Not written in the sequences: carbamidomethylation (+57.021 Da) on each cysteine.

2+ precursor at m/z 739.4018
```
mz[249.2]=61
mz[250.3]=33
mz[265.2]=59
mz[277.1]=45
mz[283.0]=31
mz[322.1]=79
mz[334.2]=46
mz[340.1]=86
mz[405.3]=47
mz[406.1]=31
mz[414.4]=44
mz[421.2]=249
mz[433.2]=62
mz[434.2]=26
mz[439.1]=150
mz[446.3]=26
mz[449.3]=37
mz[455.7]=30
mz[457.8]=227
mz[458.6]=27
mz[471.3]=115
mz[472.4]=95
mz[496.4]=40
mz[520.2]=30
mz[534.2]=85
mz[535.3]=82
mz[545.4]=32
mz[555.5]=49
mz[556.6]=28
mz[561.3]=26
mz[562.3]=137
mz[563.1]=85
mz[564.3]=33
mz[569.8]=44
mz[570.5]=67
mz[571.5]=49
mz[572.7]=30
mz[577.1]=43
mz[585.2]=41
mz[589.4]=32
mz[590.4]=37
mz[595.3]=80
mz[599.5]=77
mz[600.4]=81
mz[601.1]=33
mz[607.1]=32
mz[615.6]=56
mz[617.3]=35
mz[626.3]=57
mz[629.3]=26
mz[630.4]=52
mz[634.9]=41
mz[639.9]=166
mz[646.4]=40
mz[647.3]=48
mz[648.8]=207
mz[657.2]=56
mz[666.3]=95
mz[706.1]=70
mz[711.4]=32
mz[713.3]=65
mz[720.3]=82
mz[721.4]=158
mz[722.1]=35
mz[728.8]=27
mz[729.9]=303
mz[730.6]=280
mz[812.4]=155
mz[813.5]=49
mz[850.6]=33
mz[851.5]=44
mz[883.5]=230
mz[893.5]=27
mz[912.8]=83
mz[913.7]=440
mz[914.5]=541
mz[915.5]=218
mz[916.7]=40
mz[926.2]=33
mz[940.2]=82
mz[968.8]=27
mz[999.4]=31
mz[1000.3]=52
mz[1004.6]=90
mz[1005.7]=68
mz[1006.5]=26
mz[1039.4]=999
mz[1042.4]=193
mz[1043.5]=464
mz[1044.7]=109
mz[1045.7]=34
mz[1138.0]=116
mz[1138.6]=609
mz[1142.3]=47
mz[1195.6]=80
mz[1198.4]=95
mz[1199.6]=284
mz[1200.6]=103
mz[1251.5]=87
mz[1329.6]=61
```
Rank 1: LIDQDKVAGVVGTY
ID confidence: confident, 99%
PTMs: none
Chemical formula: C66H108N16O22
Calculated mass: 1476.7824 Da
Mass error: +4.5 ppm
Matched intensity: 36%
Source protein: Leucine-, isoleucine-, valine-, threonine-, and alanine-binding protein (braC_2, A0A136WD28)
Protein positions: 105-118
Taxon: Anaerotignum neopropionicum
Neutral mass: 1476.789 Da
Peptide ends: one end was not made by the enzyme
Residues whose order the peaks leave open: D3-D5, G9-V10
Fragment matches:
1039.4: b10
1138.6: b11
729.9: precursor-18^2+
421.2: y4-18
883.5: b8
648.8: b13^2+
812.4: b7
439.1: y4
666.3: y7
1251.5: y12
340.1: y3
595.3: y6
1195.6: b12
322.1: y3-18
713.3: b6
626.3: y12^2+
813.5: b7 isotope
585.2: b5
283.0: y2
520.2: y5-18
893.5: y9

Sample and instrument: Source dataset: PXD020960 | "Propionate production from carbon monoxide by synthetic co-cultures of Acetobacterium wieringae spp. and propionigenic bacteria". Species listed for the study: Acetobacterium wieringae and Anaerotignum neopropionicum DSM 3847. Sample details: strain: Acetobacterium wieringae strain JM + Anaerotignum neopropionicum DSM 3847; material: cell pellet; treatment: carbon monoxide with 20 mM acetate; medium: basal medium with 1 mM formate, 0.1 g/L yeast extract, 20 mM acetate, CO/N2/CO2 (50:30:20) headspace; time: day 15; extract: SDS lysate, in-gel trypsin digest; fraction: gel slice 3. Protease: trypsin. The fragmentation method was CID, and the measurements were made on LTQ Orbitrap. Expect fragment mass errors of up to 0.5 m/z.